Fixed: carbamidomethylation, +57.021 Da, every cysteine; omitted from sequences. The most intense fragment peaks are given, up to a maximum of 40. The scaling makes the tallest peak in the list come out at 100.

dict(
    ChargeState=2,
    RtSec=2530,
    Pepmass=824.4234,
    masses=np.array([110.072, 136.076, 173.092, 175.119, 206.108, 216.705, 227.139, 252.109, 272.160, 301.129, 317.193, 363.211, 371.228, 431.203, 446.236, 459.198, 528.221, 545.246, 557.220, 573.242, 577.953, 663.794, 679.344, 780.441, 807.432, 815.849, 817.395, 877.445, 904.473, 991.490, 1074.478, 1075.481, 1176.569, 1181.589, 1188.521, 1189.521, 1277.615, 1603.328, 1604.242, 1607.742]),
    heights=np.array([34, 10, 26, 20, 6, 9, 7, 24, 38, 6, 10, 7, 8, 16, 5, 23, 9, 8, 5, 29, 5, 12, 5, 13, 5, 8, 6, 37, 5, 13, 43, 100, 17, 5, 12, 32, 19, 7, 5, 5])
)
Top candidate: TAVVTGQNPTGSTMGVK
Posterior probability: 0.90
Intensity explained: 25%
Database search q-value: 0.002
From protein: Aromatic amino acid aminotransferase and related proteins (A0A0F7SUL7)
Protein's organism: Phaffia rhodozyma
Observed mass: 1646.832 Da
Cleavage: one end was not made by the enzyme
Marked peaks: 173.092 (b2+), 272.160 (b3+), 371.228 (b4+), 679.344 (y7+), 877.445 (y9+), 991.490 (y10+), 1176.569 (y12+), 1277.615 (y13+)

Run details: The biological source of the sample is Phaffia rhodozyma. Recorded for this sample: strain: CBS 6938; material: cells; time: 12 h culture; extract: K-ε-GG ubiquitin remnant peptide enrichment. Digest: trypsin. The instrument was Q Exactive HF-X, and the fragmentation method was HCD.